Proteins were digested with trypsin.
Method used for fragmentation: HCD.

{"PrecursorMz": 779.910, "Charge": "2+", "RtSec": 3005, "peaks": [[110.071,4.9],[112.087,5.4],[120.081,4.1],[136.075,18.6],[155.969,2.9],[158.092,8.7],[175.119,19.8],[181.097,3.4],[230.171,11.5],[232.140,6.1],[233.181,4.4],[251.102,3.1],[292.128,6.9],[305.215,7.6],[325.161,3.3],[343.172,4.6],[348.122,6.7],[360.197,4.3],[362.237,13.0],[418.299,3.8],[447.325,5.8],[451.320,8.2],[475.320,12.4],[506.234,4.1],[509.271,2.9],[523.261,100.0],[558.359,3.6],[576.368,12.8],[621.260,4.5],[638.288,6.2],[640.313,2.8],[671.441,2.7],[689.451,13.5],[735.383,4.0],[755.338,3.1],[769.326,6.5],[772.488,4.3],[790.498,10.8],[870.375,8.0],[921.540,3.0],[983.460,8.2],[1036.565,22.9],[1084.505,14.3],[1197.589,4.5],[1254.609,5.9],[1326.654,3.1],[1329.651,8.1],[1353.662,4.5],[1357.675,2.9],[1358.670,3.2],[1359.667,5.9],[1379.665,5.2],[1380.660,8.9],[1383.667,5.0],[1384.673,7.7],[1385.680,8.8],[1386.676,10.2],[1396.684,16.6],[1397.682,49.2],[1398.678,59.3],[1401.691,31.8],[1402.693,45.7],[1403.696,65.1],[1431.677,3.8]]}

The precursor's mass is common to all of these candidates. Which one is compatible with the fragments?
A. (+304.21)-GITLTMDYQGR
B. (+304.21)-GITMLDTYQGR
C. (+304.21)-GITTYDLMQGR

(+304.21)-GITLTMDYQGR, option A. The b and y ions that match come to 17 for A, 11 for B and 9 for C.

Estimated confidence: 0.90
Identified fragments: {"175.12": "y1+", "232.14": "y2+", "360.20": "y3+", "523.26": "y4+", "638.29": "y5+", "769.33": "y6+", "870.38": "y7+", "983.46": "y8+", "1084.51": "y9+", "1197.59": "y10+", "362.24": "b1+", "475.32": "b2+", "576.37": "b3+", "689.45": "b4+", "790.50": "b5+", "921.54": "b6+", "1036.57": "b7+", "158.09": "y1-NH3+", "343.17": "y3-NH3+", "506.23": "y4-NH3+", "621.26": "y5-NH3+", "558.36": "b3-H2O+", "671.44": "b4-H2O+", "772.49": "b5-H2O+", "447.33": "a2+", "292.13": "internal-YQ", "348.12": "internal-TMD", "112.09": "imm(R-NH3)", "136.08": "imm(Y)", "305.22": "whole tag"}